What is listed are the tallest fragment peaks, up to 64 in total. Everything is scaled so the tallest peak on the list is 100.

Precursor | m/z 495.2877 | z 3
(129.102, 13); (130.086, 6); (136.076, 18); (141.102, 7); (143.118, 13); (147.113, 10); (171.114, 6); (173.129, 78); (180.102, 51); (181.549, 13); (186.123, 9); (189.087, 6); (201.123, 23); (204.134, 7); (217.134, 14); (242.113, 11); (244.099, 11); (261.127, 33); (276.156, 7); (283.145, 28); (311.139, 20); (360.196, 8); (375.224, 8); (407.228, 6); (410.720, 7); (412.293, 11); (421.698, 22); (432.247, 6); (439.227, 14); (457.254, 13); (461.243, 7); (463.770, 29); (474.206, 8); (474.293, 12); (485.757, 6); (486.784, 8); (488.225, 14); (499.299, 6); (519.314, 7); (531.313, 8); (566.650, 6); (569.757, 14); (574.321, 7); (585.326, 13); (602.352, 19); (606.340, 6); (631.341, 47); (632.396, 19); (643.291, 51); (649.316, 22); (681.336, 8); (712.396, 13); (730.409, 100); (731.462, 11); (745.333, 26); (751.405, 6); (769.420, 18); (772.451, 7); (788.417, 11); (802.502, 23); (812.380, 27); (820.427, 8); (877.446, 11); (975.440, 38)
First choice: (+57.02)-KILQDGGLQVVEK (unlikely) / K(+57.02)ILQDGGLQVVEK (unlikely)
Precursor neutral mass: 1482.841 Da
Peak annotations for the first candidate: y5 = 602.35, b7 = 769.42, y1-18 = 129.10, y5-17 = 585.33, b6 = 712.40, y4 = 474.29, b3 = 412.29, y1 = 147.11, b1 = 186.12, y3 = 375.22, y2 = 276.16, y7 = 772.45, b2-18(2+) = 141.10, b7-18 = 751.41, y1-17 = 130.09

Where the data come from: Sample species: Mus musculus. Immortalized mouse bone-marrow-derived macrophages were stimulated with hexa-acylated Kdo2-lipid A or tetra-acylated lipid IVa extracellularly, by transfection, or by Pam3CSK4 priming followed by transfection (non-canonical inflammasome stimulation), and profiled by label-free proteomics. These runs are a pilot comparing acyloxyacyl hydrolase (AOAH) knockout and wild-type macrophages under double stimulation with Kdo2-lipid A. Experimental condition: strain: immortalized bone-marrow-derived macrophages (iBMDM); material: cells; genotype: wild type; treatment: Pam3CSK4 priming then transfected Kdo2-lipid A (double stimulation); time: 6 h priming then 24 h transfection. Proteolysis: trypsin. Mass spectrometer LTQ Orbitrap Elite, fragmentation HCD.